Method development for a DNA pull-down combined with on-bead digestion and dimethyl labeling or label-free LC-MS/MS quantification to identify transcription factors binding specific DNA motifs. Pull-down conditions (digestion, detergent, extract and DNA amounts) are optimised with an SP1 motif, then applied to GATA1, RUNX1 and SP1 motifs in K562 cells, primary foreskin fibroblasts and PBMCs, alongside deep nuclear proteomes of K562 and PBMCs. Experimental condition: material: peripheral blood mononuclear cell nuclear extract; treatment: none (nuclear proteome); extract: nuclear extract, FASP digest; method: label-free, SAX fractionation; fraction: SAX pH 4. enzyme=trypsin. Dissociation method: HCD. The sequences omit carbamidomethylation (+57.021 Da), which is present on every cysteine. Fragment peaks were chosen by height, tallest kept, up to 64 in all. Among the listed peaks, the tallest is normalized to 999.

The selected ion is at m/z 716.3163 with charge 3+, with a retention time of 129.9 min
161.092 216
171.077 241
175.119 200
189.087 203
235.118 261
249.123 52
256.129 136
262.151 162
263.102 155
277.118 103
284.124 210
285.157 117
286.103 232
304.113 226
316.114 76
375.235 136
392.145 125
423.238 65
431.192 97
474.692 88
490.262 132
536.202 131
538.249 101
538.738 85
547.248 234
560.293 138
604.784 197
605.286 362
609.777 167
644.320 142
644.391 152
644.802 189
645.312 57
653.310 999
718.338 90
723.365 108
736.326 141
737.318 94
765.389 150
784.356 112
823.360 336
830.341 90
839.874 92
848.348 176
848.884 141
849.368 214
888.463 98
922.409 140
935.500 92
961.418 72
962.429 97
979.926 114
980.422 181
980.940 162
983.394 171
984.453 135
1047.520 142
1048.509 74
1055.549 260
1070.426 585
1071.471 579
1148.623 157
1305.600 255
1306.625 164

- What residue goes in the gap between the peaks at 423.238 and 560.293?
  gap=137.055; residue=histidine (H); residue mass=137.059

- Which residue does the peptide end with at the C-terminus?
  That is arginine (R).

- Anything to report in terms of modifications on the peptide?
  No, none to report.

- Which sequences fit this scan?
  1. STDFEFDPHSNFYHFTR	0.99

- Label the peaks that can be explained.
  161.09 = a2 | 171.08 = b2-H2O | 175.12 = y1 | 189.09 = b2 | 286.10 = b3-H2O | 304.11 = b3 | 392.15 = internal-DFE | 423.24 = y3 | 560.29 = y4 | 604.78 = y9(2+) | 644.80 = y10-NH3(2+) | 653.31 = y10(2+) | 723.37 = y5 | 784.36 = y12(2+) | 839.87 = y13-H2O(2+) | 848.88 = y13(2+) | 922.41 = y14(2+) | 979.93 = y15(2+) | 980.42 = y15(2+) 13C | 1305.60 = y10

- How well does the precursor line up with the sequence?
  Expected m/z 716.3133; deviation +4.2 ppm.